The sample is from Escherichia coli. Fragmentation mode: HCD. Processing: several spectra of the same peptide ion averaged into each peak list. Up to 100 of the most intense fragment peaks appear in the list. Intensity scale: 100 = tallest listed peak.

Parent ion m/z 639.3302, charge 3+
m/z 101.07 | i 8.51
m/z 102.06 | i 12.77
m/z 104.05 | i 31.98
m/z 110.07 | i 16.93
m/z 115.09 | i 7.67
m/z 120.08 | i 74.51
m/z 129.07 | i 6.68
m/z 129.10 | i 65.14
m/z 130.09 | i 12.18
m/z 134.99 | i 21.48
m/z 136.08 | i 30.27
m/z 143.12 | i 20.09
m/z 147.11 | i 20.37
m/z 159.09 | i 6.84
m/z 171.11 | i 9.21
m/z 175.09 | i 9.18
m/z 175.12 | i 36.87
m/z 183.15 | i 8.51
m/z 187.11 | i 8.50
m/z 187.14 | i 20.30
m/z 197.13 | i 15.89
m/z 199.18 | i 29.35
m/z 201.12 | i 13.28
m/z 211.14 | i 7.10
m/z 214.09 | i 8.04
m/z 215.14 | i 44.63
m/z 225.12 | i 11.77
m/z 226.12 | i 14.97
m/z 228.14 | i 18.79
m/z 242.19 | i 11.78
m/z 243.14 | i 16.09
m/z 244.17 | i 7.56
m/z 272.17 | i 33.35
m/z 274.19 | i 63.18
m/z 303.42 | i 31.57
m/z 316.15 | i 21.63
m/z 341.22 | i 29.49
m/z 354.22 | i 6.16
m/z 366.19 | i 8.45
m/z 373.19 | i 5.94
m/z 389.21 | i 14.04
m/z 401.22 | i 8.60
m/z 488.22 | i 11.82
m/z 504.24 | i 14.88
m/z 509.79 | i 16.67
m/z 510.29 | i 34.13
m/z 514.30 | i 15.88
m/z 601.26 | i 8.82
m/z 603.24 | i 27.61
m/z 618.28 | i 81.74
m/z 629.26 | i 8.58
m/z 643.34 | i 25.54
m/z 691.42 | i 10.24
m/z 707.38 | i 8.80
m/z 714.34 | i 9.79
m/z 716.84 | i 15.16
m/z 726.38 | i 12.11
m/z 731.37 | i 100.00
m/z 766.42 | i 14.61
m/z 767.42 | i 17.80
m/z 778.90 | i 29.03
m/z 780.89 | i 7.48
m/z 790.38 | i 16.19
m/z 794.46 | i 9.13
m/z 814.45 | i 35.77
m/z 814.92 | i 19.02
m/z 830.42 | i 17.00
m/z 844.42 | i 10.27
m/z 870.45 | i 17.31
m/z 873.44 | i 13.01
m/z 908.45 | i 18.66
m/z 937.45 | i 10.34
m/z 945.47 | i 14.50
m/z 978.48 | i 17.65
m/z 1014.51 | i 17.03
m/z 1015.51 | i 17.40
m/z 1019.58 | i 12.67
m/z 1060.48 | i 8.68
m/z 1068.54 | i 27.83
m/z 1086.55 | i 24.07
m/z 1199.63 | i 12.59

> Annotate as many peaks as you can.
175.12 y1 +R
274.19 y2 +V
389.21 y3 +D
504.24 y4 +D
618.28 y5 +N
731.37 y6 +L
366.19 y6++
945.47 y8 +DV
1060.48 y9 +D
716.84 y13++
780.89 y14++ +K
243.14 b2 +EI
1086.55 b10
601.26 y5-NH3
714.34 y6-NH3
225.12 b2-H2O
691.42 b7-H2O
1068.54 b10-H2O
102.06 a1
215.14 a2
226.12 int(PGA)
354.22 int(KPGA)
373.19 int(PGAF)
488.22 int(PGAFD)
603.24 int(PGAFDD)
120.08 immonium F

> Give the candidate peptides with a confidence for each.
1. EIIKPGAFDDVLNDDVR	99%

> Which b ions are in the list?
b2 and b10.

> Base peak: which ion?
m/z 731.37: y6, the last 6 residues (LNDDVR), charge 1+.